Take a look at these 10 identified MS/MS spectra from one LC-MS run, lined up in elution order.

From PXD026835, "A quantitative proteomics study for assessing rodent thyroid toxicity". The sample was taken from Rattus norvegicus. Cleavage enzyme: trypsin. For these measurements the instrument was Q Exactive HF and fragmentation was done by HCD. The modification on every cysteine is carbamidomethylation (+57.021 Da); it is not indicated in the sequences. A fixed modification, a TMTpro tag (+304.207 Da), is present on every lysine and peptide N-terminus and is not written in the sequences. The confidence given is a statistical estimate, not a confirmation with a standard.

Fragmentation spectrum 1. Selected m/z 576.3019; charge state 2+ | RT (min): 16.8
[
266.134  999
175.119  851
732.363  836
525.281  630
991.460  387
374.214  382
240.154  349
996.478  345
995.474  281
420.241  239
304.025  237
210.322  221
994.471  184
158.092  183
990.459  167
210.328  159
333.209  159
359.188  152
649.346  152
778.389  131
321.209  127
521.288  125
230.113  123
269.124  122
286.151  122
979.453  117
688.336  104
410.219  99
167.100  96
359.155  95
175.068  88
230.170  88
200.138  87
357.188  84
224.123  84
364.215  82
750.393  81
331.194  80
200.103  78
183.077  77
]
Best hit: DTQEAQR [confident, 99%]
Mass error: -0.9 ppm
Share of listed intensity explained: 36%
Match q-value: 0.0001
Taxon: Rattus norvegicus
Order taken from the database: A5-Q6
Matched peaks: [(175.119, "y1"), (732.363, "y6"), (374.214, "y3"), (420.241, "b1"), (158.092, "y1-17"), (649.346, "b3"), (778.389, "b4"), (521.288, "b2"), (286.151, "y2-17"), (359.155, "int. TQE"), (357.188, "y3-17"), (750.393, "a4")]

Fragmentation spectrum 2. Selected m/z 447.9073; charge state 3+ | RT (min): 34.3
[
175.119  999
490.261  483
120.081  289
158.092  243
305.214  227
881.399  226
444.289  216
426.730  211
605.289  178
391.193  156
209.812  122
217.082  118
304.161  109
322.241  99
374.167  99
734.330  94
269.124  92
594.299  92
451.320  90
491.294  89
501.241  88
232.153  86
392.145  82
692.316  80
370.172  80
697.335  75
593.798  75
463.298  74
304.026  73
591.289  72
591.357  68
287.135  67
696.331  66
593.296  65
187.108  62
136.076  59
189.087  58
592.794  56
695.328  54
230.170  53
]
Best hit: RFEDVSER [confident, 99%]
Mass error: -0.6 ppm
Share of listed intensity explained: 67%
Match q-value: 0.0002
Taxon: Rattus norvegicus
Order taken from the database: none
Matched peaks: [(175.119, "y1"), (490.261, "y4"), (120.081, "immonium F"), (158.092, "y1-17"), (305.214, "cleaved tag"), (881.399, "y7"), (426.730, "b4^2+"), (605.289, "y5"), (391.193, "y3"), (217.082, "int. SE"), (304.161, "y2"), (374.167, "y3-17"), (734.330, "y6"), (392.145, "int. FED"), (591.357, "b2-17"), (287.135, "y2-17"), (187.108, "int. VS"), (189.087, "int. SE-28")]

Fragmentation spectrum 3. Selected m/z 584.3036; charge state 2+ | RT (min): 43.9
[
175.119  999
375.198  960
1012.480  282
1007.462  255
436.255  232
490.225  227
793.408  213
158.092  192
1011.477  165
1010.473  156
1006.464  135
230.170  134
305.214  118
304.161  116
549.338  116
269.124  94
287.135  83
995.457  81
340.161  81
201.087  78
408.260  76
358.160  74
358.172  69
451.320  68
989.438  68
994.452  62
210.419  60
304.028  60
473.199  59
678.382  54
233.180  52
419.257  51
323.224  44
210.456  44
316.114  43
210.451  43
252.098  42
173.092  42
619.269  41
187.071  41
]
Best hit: MIEDAER [confident, 99%]
Mass error: +0.0 ppm
Share of listed intensity explained: 66%
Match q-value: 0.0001
Taxon: Rattus norvegicus
Order taken from the database: none
Matched peaks: [(175.119, "y1"), (375.198, "y3"), (436.255, "b1"), (490.225, "y4"), (793.408, "b4"), (158.092, "y1-17"), (305.214, "cleaved tag"), (304.161, "y2"), (549.338, "b2"), (287.135, "y2-17"), (201.087, "int. AE"), (408.260, "a1"), (358.160, "int. IED"), (358.172, "y3-17"), (473.199, "y4-17"), (678.382, "b3"), (316.114, "int. EDA"), (173.092, "int. AE-28"), (619.269, "y5"), (187.071, "int. DA")]

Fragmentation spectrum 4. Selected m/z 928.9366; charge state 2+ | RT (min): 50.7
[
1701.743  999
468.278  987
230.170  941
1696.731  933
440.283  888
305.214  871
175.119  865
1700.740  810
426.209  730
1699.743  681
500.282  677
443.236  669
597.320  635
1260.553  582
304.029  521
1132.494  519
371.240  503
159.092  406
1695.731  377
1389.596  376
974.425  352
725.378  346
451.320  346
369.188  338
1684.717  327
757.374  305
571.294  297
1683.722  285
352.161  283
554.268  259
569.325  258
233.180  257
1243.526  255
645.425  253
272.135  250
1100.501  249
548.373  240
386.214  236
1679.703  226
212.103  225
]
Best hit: YEQGTGCWQGPNR [confident, 99%]
Mass error: -0.5 ppm
Share of listed intensity explained: 56%
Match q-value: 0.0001
Taxon: Rattus norvegicus
Order taken from the database: G4-T5, G6-C7, P11-N12
Matched peaks: [(468.278, "b1"), (440.283, "a1"), (305.214, "cleaved tag"), (175.119, "y1"), (426.209, "y4-17"), (443.236, "y4"), (597.320, "b2"), (1260.553, "y11"), (1132.494, "y10"), (159.092, "immonium W"), (1389.596, "y12"), (974.425, "y8"), (725.378, "b3"), (369.188, "y3-17"), (757.374, "y6"), (571.294, "y5"), (554.268, "y5-17"), (569.325, "a2"), (1243.526, "y11-17"), (272.135, "y2-17"), (1100.501, "b7"), (386.214, "y3"), (212.103, "int. PN")]

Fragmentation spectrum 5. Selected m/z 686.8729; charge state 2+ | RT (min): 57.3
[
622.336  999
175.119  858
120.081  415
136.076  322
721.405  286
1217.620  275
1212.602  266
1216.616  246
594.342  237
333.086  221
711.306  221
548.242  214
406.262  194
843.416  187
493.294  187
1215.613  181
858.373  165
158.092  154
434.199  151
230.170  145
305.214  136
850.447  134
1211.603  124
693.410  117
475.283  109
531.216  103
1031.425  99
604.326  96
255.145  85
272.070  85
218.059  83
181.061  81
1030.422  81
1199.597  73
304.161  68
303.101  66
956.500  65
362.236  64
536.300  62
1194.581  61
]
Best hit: GSSYSGLLER [confident, 99%]
Mass error: -0.5 ppm
Share of listed intensity explained: 25%
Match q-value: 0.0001
Taxon: Rattus norvegicus
Order taken from the database: Y4-G6
Matched peaks: [(175.119, "y1"), (136.076, "immonium Y"), (843.416, "b6"), (158.092, "y1-17"), (305.214, "cleaved tag"), (304.161, "y2"), (956.500, "b7"), (362.236, "b1"), (536.300, "b3")]

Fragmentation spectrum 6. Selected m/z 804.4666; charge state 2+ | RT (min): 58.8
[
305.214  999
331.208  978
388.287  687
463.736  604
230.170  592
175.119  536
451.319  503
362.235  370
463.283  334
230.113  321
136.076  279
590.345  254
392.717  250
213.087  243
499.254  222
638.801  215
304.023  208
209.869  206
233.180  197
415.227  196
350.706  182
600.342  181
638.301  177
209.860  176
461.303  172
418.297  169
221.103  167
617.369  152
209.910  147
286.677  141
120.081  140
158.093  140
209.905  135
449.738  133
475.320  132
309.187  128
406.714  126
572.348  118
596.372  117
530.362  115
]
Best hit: GIDEGPNGLK [fairly confident, 90%]
Mass error: +0.7 ppm
Share of listed intensity explained: 21%
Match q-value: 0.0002
Taxon: Rattus norvegicus
Order taken from the database: E4-L9
Matched peaks: [(305.214, "cleaved tag"), (451.319, "y1"), (362.235, "b1"), (590.345, "b3"), (475.320, "b2"), (572.348, "b3-18")]

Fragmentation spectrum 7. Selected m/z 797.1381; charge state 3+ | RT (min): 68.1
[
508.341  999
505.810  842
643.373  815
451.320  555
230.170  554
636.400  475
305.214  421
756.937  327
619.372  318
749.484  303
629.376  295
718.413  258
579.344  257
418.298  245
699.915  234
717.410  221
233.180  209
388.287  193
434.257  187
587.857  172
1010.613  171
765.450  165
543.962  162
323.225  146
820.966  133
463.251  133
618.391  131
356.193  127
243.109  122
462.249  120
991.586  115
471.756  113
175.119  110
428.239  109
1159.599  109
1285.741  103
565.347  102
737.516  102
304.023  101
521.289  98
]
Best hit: KGTDFQLNQLQGK [confident, 99%]
Mass error: -0.9 ppm
Share of listed intensity explained: 63%
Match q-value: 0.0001
Order taken from the database: G2-D4
Matched peaks: [(508.341, "y2"), (505.810, "b4^2+"), (643.373, "b6^2+"), (451.320, "y1"), (636.400, "y3"), (305.214, "cleaved tag"), (756.937, "b8^2+"), (619.372, "y3-17"), (749.484, "y4"), (579.344, "b5^2+"), (699.915, "b7^2+"), (1010.613, "b4"), (820.966, "b9^2+"), (618.391, "y3-18"), (356.193, "int. QLN"), (243.109, "int. NQ"), (991.586, "y6"), (1285.741, "b6"), (737.516, "b1")]

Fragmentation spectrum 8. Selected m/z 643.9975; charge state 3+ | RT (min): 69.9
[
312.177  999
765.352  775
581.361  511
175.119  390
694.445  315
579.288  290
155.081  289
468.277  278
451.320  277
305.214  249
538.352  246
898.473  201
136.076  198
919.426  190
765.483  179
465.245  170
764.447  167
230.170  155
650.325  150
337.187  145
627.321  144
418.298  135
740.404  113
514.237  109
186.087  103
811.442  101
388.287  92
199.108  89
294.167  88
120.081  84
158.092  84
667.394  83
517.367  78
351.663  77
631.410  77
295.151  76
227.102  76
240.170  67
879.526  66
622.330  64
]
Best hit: CNADPGLSALLSDHR [confident, 99%]
Mass error: +0.4 ppm
Share of listed intensity explained: 57%
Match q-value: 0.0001
Taxon: Rattus norvegicus
Order taken from the database: P5-G6, S12-D13
Matched peaks: [(312.177, "y2"), (765.352, "b4"), (175.119, "y1"), (579.288, "b2"), (155.081, "int. PG"), (305.214, "cleaved tag"), (898.473, "y8"), (919.426, "b6"), (465.245, "b1"), (650.325, "b3"), (627.321, "y5"), (740.404, "y6"), (514.237, "y4"), (186.087, "int. NA"), (811.442, "y7"), (294.167, "y2-18"), (158.092, "y1-17"), (295.151, "y2-17"), (622.330, "a3")]

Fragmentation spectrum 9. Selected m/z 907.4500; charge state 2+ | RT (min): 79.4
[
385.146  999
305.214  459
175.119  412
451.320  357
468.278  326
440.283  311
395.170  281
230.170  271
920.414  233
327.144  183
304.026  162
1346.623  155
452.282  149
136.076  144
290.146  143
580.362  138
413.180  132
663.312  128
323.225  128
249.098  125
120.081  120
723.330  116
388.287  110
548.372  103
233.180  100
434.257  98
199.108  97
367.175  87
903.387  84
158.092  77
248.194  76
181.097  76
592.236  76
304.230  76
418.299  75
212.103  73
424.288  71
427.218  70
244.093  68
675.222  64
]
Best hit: YPTIDQELMEDR [fairly confident, 90%]
Mass error: -1.9 ppm
Share of listed intensity explained: 37%
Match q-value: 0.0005
Taxon: Rattus norvegicus
Order taken from the database: P2-D5, Q6-E7, L8-E10
Matched peaks: [(305.214, "cleaved tag"), (175.119, "y1"), (468.278, "b1"), (440.283, "a1"), (920.414, "y7"), (1346.623, "y11"), (136.076, "immonium Y"), (290.146, "y2"), (663.312, "y5"), (903.387, "y7-17"), (158.092, "y1-17"), (427.218, "int. PTID")]

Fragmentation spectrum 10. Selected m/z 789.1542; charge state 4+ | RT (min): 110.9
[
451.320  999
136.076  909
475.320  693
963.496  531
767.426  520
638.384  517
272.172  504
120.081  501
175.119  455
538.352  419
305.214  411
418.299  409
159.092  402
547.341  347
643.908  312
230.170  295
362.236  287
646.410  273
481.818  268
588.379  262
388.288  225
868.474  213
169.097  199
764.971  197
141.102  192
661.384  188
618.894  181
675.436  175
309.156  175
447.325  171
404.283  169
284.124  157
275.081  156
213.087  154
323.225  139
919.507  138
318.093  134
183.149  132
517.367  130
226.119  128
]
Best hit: LEVSDDLENVCNWVVDTCLHK [fairly confident, 90%]
Mass error: +3.5 ppm
Share of listed intensity explained: 30%
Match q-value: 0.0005
Taxon: Rattus norvegicus
Order taken from the database: S4-D6, L7-L19
Matched peaks: [(451.320, "y1"), (963.496, "b6"), (305.214, "cleaved tag"), (418.299, "b1"), (159.092, "immonium W"), (547.341, "b2"), (646.410, "b3"), (588.379, "y2"), (318.093, "int. SDD")]